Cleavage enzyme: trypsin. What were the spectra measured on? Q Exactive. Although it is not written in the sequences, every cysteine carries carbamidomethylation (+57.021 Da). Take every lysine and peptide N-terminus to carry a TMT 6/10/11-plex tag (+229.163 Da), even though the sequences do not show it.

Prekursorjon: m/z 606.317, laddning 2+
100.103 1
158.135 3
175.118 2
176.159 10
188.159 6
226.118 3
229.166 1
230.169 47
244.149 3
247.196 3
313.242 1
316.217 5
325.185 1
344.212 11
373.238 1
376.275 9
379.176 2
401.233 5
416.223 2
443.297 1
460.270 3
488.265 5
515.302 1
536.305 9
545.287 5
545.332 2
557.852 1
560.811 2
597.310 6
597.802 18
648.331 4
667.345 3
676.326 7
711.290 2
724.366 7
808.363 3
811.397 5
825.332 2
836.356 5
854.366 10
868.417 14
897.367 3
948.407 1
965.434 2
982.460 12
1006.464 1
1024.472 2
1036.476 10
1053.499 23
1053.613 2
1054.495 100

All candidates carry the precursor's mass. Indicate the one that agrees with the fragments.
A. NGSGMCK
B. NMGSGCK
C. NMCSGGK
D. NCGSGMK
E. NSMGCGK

Option A. b and y ions that find a matching peak: 12 for A, 6 for B, 4 for C, 4 for D and 4 for E.

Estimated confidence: 99%
Annotated peaks:
ion	m/z
cleaved tag	230.169
a1	316.217
b1	344.212
a2	373.238
y1	376.275
b2	401.233
a3	460.270
b3	488.265
y2	536.305
b4	545.287
parent-H2O++	597.310
parent-NH3++	597.802
a5	648.331
y3	667.345
b5	676.326
y4	724.366
a6	808.363
y5	811.397
b6	836.356
y6	868.417